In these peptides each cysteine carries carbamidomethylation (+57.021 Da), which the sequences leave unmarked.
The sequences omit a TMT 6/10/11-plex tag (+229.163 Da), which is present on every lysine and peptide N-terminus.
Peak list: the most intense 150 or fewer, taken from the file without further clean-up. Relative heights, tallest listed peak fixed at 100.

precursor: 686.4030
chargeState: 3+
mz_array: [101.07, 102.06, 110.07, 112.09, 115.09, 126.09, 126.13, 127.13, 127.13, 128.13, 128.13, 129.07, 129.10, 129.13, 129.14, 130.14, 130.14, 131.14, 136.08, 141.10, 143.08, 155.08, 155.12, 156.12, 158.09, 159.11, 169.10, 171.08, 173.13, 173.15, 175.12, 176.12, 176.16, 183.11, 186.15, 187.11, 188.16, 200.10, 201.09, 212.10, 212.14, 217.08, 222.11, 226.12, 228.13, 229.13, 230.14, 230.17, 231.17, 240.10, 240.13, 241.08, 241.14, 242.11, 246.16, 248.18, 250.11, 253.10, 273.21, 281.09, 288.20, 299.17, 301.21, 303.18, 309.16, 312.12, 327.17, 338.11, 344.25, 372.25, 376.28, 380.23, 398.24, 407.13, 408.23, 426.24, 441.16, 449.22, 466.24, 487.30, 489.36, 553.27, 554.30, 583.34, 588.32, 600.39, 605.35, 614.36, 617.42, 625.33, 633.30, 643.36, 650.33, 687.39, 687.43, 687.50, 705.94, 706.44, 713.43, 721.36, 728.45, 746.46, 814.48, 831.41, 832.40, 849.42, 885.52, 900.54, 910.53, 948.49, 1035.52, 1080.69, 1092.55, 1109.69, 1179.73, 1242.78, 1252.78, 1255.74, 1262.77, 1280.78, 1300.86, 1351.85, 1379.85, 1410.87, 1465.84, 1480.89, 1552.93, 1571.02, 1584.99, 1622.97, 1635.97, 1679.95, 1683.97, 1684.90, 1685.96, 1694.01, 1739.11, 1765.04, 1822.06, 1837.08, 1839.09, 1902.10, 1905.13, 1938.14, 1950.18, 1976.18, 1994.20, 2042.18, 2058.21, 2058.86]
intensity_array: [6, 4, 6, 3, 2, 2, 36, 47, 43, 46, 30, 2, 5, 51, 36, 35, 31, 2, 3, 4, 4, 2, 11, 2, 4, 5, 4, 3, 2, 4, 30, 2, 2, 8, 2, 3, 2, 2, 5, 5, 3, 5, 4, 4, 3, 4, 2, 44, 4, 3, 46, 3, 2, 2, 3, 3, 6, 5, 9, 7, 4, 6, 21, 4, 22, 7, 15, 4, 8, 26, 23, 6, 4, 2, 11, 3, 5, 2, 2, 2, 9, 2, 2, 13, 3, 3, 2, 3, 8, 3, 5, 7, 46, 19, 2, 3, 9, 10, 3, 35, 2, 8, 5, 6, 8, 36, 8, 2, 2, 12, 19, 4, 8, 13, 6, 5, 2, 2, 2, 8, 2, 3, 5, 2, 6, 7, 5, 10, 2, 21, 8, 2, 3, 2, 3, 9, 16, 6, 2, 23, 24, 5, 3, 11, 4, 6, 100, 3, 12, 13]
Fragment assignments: 175.12 y1+ +R | 246.16 y2+ +A | 1685.96 y14+ | 301.21 b1+ +A | 372.25 b2+ +A | 583.34 b4+ +PN | 1179.73 b8+ | 1280.78 b9+ +T | 1379.85 b10+ +V | 1480.89 b11+ +T | 158.09 y1-NH3+ | 229.13 y2-NH3+ | 614.36 y6-CH4SO+ | 713.43 y7-CH4SO+ | 814.48 y8-CH4SO+ | 885.52 y9-CH4SO+ | 1242.78 y10-CH4SO+ | 1410.87 y12-CH4SO+ | 1262.77 b9-H2O+ | 273.21 a1+ | 344.25 a2+ | 1252.78 a9+ | 1351.85 a10+ | 112.09 imm R-NH3 | 230.17 intact tag | 126.13 reporter | 127.13 reporter | 127.13 reporter | 128.13 reporter | 128.13 reporter | 129.13 reporter | 129.14 reporter | 130.14 reporter | 130.14 reporter | 131.14 reporter | 176.12 y1+ isotope | 231.17 intact tag isotope
Assignment: AAPNPAKATVTAM(+15.99)IAR
Reliability: 0.90
Calculated monoisotopic mass: 2056.1869 Da; Intensity explained: 39%; Bond coverage: 9 of 15; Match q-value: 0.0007; Protein match: Double-stranded RNA-binding protein Staufen homolog 1 (STAU1, O95793); Species: Homo sapiens; Measured neutral mass: 2056.187 Da; Order not shown by the fragments: P3-N4, P5-A8, A12-I14

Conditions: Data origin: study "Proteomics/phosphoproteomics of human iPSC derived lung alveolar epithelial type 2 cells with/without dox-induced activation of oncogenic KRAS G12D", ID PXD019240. The material is from Homo sapiens. Experimental condition: strain: iPSC line with NKX2-1 GFP and SFTPC tdTomato reporters; material: iPSC-derived alveolar epithelial type 2 cells; genotype: doxycycline-inducible KRAS G12D in AAVS1; extract: whole proteome; tmt mix: doxycycline vs vehicle. Digestion of the proteins employed trypsin. Note that the instrument was Q Exactive HF-X. Charge deconvolution was applied to those fragments whose charge was readable.